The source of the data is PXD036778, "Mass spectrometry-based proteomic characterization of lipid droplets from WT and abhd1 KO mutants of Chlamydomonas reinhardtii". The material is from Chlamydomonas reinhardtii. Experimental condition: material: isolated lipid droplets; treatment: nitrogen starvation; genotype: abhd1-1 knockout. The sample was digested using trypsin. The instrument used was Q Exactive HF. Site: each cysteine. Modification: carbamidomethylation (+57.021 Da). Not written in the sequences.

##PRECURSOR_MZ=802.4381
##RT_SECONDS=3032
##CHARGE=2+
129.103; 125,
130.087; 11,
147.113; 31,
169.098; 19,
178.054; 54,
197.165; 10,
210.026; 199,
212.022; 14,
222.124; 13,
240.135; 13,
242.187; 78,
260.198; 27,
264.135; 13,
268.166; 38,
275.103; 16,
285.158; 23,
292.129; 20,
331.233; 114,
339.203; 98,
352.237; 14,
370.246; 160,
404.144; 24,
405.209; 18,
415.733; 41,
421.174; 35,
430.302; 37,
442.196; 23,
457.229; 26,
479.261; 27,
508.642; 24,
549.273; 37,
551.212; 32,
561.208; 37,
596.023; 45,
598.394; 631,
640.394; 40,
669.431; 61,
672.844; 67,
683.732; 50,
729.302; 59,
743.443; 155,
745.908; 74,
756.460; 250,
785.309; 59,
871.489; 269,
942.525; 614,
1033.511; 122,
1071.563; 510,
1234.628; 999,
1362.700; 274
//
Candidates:
  LKQYEADSAPAVALK | very strong, 99%
Modifications: none
Calculated monoisotopic mass: 1602.8617 Da
Error: -0.0 ppm
From protein: Photosystem I reaction center subunit III, chloroplastic (PSAF, P12356)
Organism: Chlamydomonas reinhardtii
Stretches of unproven order: L1-K2, P10-A11
Fragment ions: {"1234.628": "y12", "598.394": "y6", "942.525": "y10", "1071.563": "y11", "1362.700": "y13", "871.489": "y9", "756.460": "y8", "370.246": "b3", "129.103": "y1-18", "331.233": "y3", "339.203": "APAV internal", "242.187": "b2", "672.844": "b13^2", "669.431": "y7", "268.166": "PAV internal", "430.302": "y4", "421.174": "QYE internal", "147.113": "y1", "260.198": "y2", "292.129": "QY internal", "169.098": "AP internal", "352.237": "b3-18", "264.135": "QY-28 internal", "240.135": "APA internal", "130.087": "y1-17"}